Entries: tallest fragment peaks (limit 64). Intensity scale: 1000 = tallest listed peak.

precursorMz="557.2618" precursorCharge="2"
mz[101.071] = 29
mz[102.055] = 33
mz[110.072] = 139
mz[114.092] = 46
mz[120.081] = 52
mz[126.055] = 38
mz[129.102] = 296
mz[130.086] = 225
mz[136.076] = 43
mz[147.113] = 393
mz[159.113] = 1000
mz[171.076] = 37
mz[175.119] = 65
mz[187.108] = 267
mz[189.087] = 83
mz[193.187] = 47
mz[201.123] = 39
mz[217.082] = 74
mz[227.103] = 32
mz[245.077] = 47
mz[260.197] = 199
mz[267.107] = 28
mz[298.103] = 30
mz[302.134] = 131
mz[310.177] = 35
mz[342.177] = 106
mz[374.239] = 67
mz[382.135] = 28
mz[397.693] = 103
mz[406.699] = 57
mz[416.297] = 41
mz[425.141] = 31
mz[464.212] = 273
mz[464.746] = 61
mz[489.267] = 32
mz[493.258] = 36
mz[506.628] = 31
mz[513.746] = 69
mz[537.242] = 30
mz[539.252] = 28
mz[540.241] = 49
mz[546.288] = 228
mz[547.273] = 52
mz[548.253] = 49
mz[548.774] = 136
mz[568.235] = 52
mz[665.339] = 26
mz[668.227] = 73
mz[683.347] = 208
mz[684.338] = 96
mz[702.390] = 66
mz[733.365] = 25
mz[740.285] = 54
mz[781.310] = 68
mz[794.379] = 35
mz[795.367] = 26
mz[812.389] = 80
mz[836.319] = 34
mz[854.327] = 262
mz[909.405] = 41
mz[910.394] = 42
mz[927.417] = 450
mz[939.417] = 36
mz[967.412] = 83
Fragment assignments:
immonium H 110.07
y1-H2O 129.10
y1-NH3 130.09
y1 147.11
a2 159.11
b2 187.11
internal-DQ(deam)-CO 217.08
internal-DQ(deam) 245.08
y2 260.20
internal-Q(deam)H 267.11
b3 302.13
y6(2+) 342.18
y3 374.24
internal-DQ(deam)H 382.14
y7-H2O(2+) 397.69
y7(2+) 406.70
y8(2+) 464.21
y4 489.27
y9(2+) 513.75
a5 540.24
y5 546.29
p-H2O(2+) 548.25
b5 568.24
y6-H2O 665.34
y6 683.35
b7 740.29
y7-H2O 794.38
y7-NH3 795.37
y7 812.39
b8-H2O 836.32
b8 854.33
y8-H2O 909.41
y8-NH3 910.39
y8 927.42
a9 939.42
b9 967.41
Shortlist:
1. SVDQ(deam)HGDNLK, probability 99%
Chemical formula: C45H72N14O19
Calculated monoisotopic mass: 1112.5098 Da
Taxon: Homo sapiens
Residues whose order the peaks leave open: none

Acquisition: This sample is of Homo sapiens origin. The sample: material: saliva; clinical group: healthy; fraction: 8. Precursor fragmentation: HCD.